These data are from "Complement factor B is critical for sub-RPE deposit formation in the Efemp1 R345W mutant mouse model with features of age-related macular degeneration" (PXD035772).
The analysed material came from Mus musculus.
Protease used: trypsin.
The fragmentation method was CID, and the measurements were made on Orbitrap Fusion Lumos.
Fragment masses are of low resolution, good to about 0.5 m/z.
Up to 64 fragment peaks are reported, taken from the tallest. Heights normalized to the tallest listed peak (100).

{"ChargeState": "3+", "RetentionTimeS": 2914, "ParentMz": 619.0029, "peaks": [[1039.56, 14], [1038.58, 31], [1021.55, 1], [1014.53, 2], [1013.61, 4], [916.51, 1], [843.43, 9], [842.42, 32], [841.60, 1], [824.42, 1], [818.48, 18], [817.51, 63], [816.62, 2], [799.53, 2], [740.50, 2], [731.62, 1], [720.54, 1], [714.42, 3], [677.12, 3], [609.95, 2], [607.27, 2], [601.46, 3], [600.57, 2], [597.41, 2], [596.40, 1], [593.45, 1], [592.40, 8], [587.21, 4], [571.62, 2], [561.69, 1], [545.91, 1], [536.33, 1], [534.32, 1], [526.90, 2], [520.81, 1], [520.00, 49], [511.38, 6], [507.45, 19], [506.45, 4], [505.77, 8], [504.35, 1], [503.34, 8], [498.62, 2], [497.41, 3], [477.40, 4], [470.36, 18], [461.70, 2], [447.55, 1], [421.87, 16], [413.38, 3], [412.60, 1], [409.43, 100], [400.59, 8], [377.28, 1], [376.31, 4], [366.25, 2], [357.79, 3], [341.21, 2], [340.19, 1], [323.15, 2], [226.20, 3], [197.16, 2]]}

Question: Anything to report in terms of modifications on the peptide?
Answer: Yes. Modification(s): a TMT 6/10/11-plex tag on the N-terminus and a TMT 6/10/11-plex tag on K13.

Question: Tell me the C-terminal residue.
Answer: Lysine, K.

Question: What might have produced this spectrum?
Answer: [TMT6plex]-TGDPNQPVPQDTK[TMT6plex]
Reliability: almost certain

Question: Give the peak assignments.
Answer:
376.31,y(1)
377.28,y(1) M+1
409.43,y(5)²⁺
421.87,b(6)²⁺
470.36,b(7)²⁺
477.40,y(2)
503.34,b(3)
504.35,b(3) M+1
507.45,y(7)²⁺
520.00,b(8)²⁺
592.40,y(3)
593.45,y(3) M+1
677.12,y(10)²⁺
714.42,b(5)
740.50,b(12)²⁺
799.53,y(5)-H2O
817.51,y(5)
818.48,y(5) M+1
842.42,b(6)
843.43,b(6) M+1
1013.61,y(7)
1014.53,y(7) M+1
1038.58,b(8)
1039.56,b(8) M+1

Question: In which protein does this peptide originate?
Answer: Neuroligin-1 (Nlgn1, Q99K10), residues 569 to 581 (other genes whose proteins hold it: 1).